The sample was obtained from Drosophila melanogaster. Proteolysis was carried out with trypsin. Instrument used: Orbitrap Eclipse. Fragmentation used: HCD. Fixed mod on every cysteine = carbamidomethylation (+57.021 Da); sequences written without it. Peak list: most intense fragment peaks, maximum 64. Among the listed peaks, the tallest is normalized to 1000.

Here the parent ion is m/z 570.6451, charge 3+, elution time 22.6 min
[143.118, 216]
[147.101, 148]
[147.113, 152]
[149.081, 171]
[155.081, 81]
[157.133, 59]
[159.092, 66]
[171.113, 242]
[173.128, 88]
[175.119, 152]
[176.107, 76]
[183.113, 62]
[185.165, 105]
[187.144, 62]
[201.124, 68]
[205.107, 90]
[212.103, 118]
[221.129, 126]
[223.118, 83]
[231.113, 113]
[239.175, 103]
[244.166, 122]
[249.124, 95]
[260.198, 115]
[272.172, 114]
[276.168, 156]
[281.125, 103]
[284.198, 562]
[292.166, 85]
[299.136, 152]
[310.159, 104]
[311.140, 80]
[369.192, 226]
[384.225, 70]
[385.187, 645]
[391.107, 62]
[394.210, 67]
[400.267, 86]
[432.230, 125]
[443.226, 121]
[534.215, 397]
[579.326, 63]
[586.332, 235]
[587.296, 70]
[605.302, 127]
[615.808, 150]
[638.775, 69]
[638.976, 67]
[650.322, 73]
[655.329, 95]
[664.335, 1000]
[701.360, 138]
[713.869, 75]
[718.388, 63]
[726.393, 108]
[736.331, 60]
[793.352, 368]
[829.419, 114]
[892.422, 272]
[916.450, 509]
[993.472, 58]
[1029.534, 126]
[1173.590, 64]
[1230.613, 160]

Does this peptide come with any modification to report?
Nope.

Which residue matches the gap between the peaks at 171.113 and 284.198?
A difference of 113.085 is observed; it matches leucine or isoleucine (L/I), residue mass 113.084.

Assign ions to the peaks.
{"y1 +R": 175.119, "y2 +P": 272.172, "y3 +K": 400.267, "y5 +GE": 586.332, "y6 +D": 701.360, "y7 +Q": 829.419, "y8 +S": 916.450, "y9 +I": 1029.534, "y11 +GS": 1173.590, "y11++": 587.296, "y12 +G": 1230.613, "y12++": 615.808, "y13++ +P": 664.335, "y14++ +V": 713.869, "b2 +GL": 171.113, "b3 +L": 284.198, "y13-H2O++": 655.329, "a2": 143.118, "int PG": 155.081, "int SI-CO": 173.128, "int SI-H2O": 183.113, "int SI": 201.124, "int PGG": 212.103, "int PGGS": 299.136}

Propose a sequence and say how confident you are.
GLLVPGGSISQDGEKPR (99%)

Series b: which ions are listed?
b2 and b3.

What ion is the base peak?
The peak at m/z 664.335 comes from y13++, that is, the last 13 residues (PGGSISQDGEKPR), charge 2+.

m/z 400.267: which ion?
m/z 400.267, ion y3, the last 3 residues (KPR), charge 1+.